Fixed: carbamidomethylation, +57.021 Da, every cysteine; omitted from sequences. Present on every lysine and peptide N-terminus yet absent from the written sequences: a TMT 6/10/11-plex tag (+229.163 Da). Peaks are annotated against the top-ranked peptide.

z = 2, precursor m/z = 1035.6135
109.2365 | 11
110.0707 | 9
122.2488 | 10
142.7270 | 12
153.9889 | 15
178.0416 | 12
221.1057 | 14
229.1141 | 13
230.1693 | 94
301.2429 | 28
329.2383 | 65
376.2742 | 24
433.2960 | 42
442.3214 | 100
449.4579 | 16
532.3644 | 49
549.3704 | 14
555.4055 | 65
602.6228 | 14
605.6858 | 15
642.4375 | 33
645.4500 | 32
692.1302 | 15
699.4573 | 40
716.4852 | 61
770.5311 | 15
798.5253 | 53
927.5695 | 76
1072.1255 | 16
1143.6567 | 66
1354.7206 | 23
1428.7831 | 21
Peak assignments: y1 376.2742, y2 433.2960, y3 532.3644, y4 645.4500, y5 716.4852, y10 1143.6567, y13 1428.7831, b1 329.2383, b2 442.3214, b3 555.4055, b4 642.4375, b5 699.4573, b6 798.5253, b7 927.5695, a1 301.2429, a6 770.5311, VE internal 229.1141, intact tag 230.1693
Match: VLLSGVEPSGADALVGK (confidence 99%)
Chemical formula: C87[13C]8H162N20[15N]2O28
Calculated monoisotopic mass: 2069.2138 Da
Mass error: -0.7 ppm
Explained intensity: 82%
Cleavages seen: 12 of 16
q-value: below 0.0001
Protein match: Complement C3 (C3, A0ABI8ASK7)
Organism: Felis catus
Measured neutral mass: 2069.212 Da

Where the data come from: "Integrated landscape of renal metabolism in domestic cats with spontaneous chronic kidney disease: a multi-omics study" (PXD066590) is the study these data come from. Source species: Felis catus. Recorded for this sample: material: kidney cortex. Digested with trypsin. Spectrometer: Orbitrap Fusion Lumos.